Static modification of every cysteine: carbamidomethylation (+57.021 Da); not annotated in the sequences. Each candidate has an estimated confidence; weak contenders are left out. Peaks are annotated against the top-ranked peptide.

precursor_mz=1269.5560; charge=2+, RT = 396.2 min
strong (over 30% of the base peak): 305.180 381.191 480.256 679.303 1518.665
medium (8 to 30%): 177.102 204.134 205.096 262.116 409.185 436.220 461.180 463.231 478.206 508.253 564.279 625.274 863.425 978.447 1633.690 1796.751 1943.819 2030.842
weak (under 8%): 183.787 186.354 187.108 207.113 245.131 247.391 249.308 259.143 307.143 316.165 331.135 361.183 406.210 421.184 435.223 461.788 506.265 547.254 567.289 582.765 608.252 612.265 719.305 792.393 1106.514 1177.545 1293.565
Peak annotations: 204.13 y2 +GK, 305.18 y3 +T, 436.22 y4 +M, 564.28 y5 +Q, 679.30 y6 +D, 792.39 y7 +I, 863.43 y8 +A, 978.45 y9 +D, 1106.51 y10 +Q, 1177.55 y11 +A, 1518.67 y14 +PED, 1633.69 y15 +D, 1796.75 y16 +Y, 1943.82 y17 +F, 2030.84 y18 +S, 205.10 b2 +GF, 262.12 b3 +G, 409.19 b4 +F, 508.25 b5 +V, 187.11 y2-NH3, 547.25 y5-NH3, 177.10 a2, 381.19 a4, 480.26 a5
Leading candidate: GFGFVSFYDPEDAQDAIDQMTGK 0.99
Mods: none | Mass error: -3.2 ppm | Explained intensity: 74% | Bond coverage: 18 of 22 | Protein match: RRM domain-containing protein (TRIADDRAFT_51418, B3RIY8) | Position in protein: 56-78 | Measured neutral mass: 2537.097 Da | Residues whose order the peaks leave open: G1-F2, P10-D12, G22-K23

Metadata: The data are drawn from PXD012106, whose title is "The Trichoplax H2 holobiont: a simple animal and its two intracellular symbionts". Derived from Trichoplax sp. H2. Conditions of this sample: material: whole animals. Proteins were subjected to digestion with trypsin. How were the spectra acquired? On Q Exactive, using HCD.